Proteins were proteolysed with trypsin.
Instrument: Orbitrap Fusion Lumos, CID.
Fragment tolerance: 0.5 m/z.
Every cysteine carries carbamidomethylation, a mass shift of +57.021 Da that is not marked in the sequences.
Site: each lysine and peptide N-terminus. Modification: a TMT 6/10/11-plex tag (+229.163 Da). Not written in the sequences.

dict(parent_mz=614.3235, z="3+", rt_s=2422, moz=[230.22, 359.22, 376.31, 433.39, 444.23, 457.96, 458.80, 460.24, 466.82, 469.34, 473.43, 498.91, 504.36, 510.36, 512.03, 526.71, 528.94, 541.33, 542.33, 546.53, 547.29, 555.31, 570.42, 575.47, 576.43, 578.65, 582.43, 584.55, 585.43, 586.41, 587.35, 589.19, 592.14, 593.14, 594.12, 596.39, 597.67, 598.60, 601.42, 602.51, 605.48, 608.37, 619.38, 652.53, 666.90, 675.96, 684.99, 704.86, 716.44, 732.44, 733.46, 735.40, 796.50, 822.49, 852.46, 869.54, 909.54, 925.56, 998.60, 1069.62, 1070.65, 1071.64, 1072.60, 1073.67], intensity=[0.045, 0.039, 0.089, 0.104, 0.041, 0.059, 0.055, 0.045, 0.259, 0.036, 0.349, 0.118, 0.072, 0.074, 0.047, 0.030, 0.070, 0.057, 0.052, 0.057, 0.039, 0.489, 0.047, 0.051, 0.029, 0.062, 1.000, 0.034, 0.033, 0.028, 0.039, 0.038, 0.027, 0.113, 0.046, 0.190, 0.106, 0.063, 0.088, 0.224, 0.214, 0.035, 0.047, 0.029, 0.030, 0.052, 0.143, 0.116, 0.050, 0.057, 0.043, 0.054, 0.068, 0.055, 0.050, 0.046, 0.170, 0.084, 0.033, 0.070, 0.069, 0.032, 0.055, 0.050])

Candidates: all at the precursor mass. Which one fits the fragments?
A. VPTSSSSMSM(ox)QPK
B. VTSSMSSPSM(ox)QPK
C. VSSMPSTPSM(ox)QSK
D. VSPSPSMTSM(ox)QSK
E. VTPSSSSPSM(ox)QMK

B, namely VTSSMSSPSM(ox)QPK. Matched b and y ions: 4 for A, 9 for B, 3 for C, 2 for D and 3 for E.

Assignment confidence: near certain
Assignments:
376.31	y1
473.43	y2
601.42	y3
466.82	y6++
510.36	y7++
619.38	y9++
735.40	b5
822.49	b6
909.54	b7
684.99	b11++